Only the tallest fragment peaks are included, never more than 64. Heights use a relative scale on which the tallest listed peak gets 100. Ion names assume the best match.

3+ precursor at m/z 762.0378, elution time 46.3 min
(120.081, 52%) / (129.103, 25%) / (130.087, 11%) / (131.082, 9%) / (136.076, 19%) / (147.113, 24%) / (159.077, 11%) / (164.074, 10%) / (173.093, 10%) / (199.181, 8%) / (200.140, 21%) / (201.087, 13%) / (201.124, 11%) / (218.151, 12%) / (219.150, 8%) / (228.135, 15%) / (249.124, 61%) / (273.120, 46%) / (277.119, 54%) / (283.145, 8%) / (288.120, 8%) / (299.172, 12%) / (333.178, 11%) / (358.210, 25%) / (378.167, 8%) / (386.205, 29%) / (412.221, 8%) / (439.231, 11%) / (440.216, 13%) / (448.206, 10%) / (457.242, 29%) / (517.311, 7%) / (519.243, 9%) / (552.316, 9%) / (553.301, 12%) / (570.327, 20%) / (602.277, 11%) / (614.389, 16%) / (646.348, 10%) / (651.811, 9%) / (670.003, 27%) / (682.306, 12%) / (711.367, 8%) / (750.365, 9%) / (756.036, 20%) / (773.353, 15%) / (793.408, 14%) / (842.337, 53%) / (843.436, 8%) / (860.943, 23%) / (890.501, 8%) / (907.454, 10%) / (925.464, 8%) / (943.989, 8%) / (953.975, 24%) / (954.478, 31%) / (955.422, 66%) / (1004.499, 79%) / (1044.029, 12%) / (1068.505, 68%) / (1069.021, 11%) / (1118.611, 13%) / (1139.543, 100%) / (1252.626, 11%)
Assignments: 1004.499 [y18^2], 249.124 [a2], 277.119 [b2], 120.081 [immonium F], 954.478 [y17^2+i], 670.003 [y18^3], 129.103 [y1-18], 147.113 [y1], 953.975 [y17^2], 860.943 [y15^2], 200.140 [y2-18], 756.036 [p-18^3], 793.408 [y7], 218.151 [y2], 1069.021 [y19^2], 130.087 [y1-17], 201.124 [y2-17], 646.348 [y6], 907.454 [y8], 925.464 [y16^2], 711.367 [y12^2], 378.167 [b3], 288.120 [ETG internal]
Candidates, best first:
* FETGEGLEKKEENFAEEVAK 99%
Calculated monoisotopic mass: 2283.0907 Da
Share of listed intensity explained: 41%
Bonds covered: 11 of 19
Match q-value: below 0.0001
Precursor neutral mass: 2283.092 Da
Stretches of unproven order: G6-E8, K9-E12, A15-V18

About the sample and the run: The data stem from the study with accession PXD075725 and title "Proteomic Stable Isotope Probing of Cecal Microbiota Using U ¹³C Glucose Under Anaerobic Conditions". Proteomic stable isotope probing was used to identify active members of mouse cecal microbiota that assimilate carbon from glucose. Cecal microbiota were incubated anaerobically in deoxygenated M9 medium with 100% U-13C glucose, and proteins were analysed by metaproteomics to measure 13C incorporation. The sample: organism: mouse cecal microbiota; treatment: 100% U-13C glucose labelling; medium: deoxygenated M9 medium with 0.3 g/L sodium thioglycolate; setting: anaerobic incubation. Proteins were proteolysed with trypsin. Acquired on Orbitrap Fusion Lumos with HCD.